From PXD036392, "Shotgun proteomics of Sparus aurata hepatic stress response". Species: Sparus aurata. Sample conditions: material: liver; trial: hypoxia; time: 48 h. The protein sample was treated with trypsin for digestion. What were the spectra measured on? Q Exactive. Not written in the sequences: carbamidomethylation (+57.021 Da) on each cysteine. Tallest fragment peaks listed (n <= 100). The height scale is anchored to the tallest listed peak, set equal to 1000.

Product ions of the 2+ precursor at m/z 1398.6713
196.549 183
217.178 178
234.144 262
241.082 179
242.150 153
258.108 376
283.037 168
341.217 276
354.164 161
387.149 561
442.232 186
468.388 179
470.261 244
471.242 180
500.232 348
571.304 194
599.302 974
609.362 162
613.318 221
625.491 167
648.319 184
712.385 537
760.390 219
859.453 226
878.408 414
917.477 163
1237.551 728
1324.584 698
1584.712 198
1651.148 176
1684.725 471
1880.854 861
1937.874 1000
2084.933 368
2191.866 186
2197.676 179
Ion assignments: 234.14 = y2+, 242.15 = int. IQ, 258.11 = int. QE, 341.22 = b3+, 387.15 = int. QEE, 470.26 = b4+, 500.23 = int. IQEE, 571.30 = a5+, 599.30 = b5+, 648.32 = y6+, 712.39 = b6+, 859.45 = b7+, 878.41 = y8+, 1237.55 = y11+, 1324.58 = y12+, 1684.73 = y15+, 1880.85 = y17+, 1937.87 = y18+, 2084.93 = y19+
Putative peptide: VIQEEIFGPVTCVSPFDTEDEAVSK (high, 99%)
PTMs: only the fixed ones
Monoisotopic mass: 2795.3211 Da
Intensity explained: 74%
Cleavages seen: 12 of 24
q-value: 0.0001
Protein match: 2-aminomuconic semialdehyde dehydrogenase (ALDH8A1, A0A671W9X5)
Residues: 388-412
Observed mass: 2795.328 Da